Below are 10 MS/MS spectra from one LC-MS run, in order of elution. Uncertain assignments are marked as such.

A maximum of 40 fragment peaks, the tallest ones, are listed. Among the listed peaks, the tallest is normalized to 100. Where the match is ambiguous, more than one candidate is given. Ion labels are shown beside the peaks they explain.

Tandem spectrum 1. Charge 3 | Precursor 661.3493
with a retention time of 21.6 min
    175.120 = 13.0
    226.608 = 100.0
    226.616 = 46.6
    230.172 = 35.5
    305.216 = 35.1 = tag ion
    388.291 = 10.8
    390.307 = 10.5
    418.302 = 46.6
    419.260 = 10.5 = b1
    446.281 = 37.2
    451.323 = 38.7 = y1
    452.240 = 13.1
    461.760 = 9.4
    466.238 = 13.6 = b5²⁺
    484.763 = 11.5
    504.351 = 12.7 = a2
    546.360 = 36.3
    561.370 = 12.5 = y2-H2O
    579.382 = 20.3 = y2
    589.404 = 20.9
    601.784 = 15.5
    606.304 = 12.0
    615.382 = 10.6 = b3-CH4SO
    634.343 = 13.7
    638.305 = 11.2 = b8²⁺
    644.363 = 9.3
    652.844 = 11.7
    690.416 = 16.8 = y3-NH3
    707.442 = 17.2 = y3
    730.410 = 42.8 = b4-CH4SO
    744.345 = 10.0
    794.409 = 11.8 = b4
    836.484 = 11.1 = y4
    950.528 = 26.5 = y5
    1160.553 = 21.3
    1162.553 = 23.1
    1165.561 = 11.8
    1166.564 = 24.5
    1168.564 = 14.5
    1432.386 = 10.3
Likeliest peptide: [TMTpro]-NIM[Oxidation]DHTNEQQK[TMTpro], 99%
Intensity explained: 34%
Cleavages seen: 8 of 10

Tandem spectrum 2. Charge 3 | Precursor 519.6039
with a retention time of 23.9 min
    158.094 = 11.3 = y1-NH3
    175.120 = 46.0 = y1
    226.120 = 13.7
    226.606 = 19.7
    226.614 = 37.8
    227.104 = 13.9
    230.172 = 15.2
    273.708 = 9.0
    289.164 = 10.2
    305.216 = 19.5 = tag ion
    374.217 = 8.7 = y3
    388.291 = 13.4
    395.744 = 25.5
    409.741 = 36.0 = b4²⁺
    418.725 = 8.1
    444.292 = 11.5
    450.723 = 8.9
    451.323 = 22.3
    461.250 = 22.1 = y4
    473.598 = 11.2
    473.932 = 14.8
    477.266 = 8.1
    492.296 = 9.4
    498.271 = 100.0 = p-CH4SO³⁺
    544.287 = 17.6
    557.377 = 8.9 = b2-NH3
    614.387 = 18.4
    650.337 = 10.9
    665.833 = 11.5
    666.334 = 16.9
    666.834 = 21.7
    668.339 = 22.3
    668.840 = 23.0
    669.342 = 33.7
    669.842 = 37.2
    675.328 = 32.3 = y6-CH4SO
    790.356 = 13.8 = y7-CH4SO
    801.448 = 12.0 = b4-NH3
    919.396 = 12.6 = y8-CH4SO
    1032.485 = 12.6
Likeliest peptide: [TMTpro]-RIEDM[Oxidation]MSQAR, 55%; [TMTpro]-RIEDMM[Oxidation]SQAR, 35%
Same sequence; the site is what is uncertain.

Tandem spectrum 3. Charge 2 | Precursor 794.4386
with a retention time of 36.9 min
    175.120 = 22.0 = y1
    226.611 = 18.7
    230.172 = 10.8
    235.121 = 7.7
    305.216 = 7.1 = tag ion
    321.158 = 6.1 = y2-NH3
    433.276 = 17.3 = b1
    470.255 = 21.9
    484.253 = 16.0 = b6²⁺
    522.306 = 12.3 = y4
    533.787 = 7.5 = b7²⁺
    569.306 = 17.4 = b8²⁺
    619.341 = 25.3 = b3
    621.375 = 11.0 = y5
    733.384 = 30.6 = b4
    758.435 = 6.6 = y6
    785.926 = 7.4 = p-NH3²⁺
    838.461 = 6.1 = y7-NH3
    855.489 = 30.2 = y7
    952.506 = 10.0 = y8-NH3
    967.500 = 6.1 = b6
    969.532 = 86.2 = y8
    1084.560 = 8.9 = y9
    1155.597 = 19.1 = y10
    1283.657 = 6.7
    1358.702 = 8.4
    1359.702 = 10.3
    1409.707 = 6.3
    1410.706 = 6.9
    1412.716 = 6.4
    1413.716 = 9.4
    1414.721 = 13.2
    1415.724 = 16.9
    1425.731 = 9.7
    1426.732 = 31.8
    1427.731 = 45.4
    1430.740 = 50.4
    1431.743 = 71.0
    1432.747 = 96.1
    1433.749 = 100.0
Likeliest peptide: [TMTpro]-QADNPHVALYR, 99%
Intensity explained: 39%
Cleavages seen: 9 of 10

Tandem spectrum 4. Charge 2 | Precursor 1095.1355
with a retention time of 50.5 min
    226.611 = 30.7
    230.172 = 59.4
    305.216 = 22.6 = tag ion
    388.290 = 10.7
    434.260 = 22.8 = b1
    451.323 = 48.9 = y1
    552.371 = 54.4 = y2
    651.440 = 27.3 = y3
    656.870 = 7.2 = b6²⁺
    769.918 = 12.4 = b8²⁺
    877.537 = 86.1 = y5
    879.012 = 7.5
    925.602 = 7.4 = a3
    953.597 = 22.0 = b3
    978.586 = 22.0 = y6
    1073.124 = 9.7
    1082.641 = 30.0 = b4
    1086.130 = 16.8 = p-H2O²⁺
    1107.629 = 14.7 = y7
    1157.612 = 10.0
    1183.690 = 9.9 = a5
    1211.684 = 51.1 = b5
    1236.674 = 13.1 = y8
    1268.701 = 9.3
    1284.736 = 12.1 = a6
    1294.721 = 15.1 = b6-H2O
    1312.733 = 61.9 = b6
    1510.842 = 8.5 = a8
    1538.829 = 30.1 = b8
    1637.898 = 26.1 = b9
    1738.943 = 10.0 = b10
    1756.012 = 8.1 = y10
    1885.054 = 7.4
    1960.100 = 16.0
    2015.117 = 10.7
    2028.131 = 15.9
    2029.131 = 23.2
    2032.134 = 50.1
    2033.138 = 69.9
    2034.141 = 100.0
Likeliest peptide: [TMTpro]-ESK[TMTpro]EETPEVTK[TMTpro], 99%
Intensity explained: 60%
Cleavages seen: 8 of 10

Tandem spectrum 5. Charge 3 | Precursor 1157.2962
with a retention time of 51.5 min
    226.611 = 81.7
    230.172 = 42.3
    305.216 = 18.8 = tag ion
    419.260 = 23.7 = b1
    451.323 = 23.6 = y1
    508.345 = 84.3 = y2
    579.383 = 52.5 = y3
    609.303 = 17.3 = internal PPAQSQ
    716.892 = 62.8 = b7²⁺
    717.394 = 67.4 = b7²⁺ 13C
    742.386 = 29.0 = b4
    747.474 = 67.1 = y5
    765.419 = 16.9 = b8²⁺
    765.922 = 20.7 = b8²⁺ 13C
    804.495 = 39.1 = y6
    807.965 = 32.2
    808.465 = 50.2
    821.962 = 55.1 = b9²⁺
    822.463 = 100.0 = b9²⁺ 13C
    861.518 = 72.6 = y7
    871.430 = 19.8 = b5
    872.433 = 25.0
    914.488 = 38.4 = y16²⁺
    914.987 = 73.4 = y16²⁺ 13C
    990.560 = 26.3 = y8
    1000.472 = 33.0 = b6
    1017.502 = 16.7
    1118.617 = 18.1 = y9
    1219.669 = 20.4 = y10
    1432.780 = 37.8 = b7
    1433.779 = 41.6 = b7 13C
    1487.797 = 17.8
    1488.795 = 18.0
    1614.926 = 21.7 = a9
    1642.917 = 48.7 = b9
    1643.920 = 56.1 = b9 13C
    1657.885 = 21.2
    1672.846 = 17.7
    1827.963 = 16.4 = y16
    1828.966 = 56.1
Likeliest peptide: [TMTpro]-NEGHEEK[TMTpro]PLPPAQSQTQEGGPAAGK[TMTpro], 99%
Intensity explained: 76%
Cleavages seen: 16 of 24

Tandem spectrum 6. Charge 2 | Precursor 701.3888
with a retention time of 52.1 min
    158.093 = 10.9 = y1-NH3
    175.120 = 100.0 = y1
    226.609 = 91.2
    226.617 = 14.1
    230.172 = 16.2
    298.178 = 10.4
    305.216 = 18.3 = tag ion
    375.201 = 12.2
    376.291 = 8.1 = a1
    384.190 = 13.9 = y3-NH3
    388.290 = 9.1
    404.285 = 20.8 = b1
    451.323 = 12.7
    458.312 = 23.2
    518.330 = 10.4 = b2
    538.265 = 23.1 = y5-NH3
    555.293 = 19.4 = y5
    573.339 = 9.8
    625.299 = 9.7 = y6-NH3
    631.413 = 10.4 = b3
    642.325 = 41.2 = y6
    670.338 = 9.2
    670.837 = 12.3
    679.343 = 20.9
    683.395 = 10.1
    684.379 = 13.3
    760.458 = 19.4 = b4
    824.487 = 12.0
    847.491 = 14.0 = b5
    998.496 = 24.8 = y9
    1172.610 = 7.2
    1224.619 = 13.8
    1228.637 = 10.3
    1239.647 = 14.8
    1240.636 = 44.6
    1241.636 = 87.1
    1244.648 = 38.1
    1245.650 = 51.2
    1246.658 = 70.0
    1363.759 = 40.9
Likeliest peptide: [TMTpro]-VNLESPGPER, 99%
Intensity explained: 34%
Cleavages seen: 6 of 9

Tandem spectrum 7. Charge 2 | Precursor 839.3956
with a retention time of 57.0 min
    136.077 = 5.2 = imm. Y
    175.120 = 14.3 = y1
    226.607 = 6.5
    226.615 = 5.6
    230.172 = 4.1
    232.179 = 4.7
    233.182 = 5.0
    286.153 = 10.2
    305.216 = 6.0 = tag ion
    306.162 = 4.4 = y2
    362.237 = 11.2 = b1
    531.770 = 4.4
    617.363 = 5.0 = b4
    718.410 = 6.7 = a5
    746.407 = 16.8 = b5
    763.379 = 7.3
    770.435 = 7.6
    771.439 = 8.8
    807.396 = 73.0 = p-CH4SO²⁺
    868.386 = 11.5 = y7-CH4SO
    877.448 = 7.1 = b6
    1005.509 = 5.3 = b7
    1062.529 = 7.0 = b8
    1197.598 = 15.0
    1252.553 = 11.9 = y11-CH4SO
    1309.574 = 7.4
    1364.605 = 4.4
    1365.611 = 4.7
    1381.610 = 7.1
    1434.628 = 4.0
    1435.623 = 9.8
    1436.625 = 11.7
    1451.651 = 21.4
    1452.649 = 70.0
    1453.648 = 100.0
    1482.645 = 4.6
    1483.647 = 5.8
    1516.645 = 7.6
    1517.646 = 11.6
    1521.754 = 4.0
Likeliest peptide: [TMTpro]-GPSAEMQGYM[Oxidation]MR, 85%; [TMTpro]-GPSAEMQGYMM[Oxidation]R, 5%
Same sequence; the site is what is uncertain.
Intensity explained: 34%
Cleavages seen: 8 of 11

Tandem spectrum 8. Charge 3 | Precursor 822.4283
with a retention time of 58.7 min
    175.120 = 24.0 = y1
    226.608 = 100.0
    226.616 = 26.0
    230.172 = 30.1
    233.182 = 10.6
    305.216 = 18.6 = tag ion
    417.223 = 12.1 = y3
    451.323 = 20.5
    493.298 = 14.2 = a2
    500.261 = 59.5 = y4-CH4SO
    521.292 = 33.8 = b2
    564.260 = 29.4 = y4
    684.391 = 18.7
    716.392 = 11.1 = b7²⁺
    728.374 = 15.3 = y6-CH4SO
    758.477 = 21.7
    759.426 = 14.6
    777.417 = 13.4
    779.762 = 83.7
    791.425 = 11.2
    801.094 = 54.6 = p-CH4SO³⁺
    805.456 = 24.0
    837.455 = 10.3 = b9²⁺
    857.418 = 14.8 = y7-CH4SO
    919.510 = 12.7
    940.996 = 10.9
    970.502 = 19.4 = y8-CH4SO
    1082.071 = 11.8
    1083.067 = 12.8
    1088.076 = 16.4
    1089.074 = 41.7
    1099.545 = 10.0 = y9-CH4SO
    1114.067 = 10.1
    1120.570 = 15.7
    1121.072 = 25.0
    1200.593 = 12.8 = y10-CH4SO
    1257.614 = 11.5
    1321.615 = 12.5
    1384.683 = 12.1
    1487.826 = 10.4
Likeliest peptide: [TMTpro]-TDK[TMTpro]TM[Oxidation]TELEIDM[Oxidation]NQR, 90%
Intensity explained: 37%
Cleavages seen: 6 of 14

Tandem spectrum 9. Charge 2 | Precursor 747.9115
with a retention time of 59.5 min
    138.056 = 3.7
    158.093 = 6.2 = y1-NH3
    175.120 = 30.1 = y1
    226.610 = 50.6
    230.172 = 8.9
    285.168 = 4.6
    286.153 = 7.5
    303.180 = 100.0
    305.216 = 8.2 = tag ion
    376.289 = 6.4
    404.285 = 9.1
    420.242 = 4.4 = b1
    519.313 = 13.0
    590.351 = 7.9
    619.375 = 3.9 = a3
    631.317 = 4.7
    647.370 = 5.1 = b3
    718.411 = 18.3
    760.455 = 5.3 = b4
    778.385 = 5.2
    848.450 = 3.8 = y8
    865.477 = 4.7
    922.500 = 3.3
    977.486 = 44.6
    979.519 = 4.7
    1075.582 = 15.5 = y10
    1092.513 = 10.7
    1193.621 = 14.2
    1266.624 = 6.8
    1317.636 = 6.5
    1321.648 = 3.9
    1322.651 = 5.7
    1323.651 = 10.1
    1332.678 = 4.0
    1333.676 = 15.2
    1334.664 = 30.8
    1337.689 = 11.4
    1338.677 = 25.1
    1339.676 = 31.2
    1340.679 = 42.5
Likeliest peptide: [TMTpro]-DNIIISGSTDR, 90%
Intensity explained: 14%
Cleavages seen: 4 of 10
Likely interfering peptide: [TMTpro]-VDAQFGGVDQR [z=2] - 303.18: y2, 519.31: b2, 590.35: b3, 631.32: y6, 718.41: b4, 778.39: y7, 865.48: b5, 922.50: b6, 977.49: y9, 979.52: b7, 1092.51: y10, 1193.62: b9

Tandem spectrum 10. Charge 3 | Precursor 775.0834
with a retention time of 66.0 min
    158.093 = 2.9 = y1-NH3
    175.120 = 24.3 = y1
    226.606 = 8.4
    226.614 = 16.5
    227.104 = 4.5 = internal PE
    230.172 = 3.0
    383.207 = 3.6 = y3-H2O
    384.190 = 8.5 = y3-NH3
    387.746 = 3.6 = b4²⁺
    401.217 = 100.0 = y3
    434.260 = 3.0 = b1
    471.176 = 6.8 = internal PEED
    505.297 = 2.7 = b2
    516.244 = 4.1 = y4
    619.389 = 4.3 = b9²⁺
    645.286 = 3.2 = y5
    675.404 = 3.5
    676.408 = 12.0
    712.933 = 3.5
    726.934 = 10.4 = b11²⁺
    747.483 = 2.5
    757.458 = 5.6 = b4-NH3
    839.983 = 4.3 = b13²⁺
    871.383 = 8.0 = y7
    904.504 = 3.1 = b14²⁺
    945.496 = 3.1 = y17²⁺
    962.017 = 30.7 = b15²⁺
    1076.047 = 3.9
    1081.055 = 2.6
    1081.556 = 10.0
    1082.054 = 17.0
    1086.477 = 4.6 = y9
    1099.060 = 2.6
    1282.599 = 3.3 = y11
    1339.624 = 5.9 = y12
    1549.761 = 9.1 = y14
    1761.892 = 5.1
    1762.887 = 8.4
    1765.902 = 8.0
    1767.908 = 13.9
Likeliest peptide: [TMTpro]-EALRPIGPVSQPEEDPER, 99%
Intensity explained: 68%
Cleavages seen: 11 of 17

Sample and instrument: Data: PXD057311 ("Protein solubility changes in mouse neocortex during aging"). Species of origin: Mus musculus. The study examines how protein solubility changes in mouse neocortex during aging, profiling the insoluble proteome (insolubilome) as a readout of proteostasis. Neocortex tissue fractions from mice of different ages were labelled with 18-plex TMT, pooled and fractionated, so every run contains all conditions. Neocortex tissue fractions run on short gels, in-gel trypsin digestion, TMT 18-plex labelling, pooling, basic pH reverse phase fractionation, nano C18 LC-MS/MS (90 min gradient) in data-dependent HCD mode on an Orbitrap. Recorded for this sample: run type: fraction series; material: neocortex; fraction: basic pH fraction 54. Digestion enzyme: trypsin. Fragmentation by HCD; spectra measured on Orbitrap Exploris 480.